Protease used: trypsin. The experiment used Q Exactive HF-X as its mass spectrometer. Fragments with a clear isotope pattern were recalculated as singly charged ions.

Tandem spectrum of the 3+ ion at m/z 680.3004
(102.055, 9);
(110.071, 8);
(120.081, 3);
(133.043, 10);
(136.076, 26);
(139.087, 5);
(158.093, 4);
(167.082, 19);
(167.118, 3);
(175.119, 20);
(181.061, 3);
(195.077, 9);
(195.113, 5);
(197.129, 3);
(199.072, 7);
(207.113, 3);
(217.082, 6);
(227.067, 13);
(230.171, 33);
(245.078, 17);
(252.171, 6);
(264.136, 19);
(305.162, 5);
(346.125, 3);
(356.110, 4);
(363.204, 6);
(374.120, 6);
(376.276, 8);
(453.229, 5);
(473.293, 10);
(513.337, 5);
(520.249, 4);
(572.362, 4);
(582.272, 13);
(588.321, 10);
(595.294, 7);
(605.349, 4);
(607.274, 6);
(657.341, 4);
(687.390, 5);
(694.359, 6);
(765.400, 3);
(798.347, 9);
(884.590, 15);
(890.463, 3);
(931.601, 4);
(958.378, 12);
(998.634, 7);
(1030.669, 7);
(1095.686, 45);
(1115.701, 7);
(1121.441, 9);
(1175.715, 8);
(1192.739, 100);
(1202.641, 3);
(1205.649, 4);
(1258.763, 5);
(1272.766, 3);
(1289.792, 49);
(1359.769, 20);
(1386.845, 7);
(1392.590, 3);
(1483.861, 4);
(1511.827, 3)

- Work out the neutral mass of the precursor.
  The calculation (m/z − 1.00728) × 3 returns 2037.879 Da.

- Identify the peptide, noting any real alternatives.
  {"VDK[TMT6plex]DC[Carbamidomethyl]AYC[Carbamidomethyl]TDEMFR": "99%"}

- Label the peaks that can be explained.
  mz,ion
175.119,y1
453.229,y3
582.272,y4
798.347,y6
958.378,y7
1121.441,y8
572.362,b3
687.390,b4
158.093,y1-NH3
305.162,y2-NH3
102.055,imm E
120.081,imm F
133.043,imm C(cam)
136.076,imm Y
230.171,tag ion

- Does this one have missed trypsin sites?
  The missed-cleavage count is 1, with no cut after K3.

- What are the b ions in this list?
  b3 and b4.

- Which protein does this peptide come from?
  Integrin beta-4 (ITGB4, P16144), residues 44 to 57.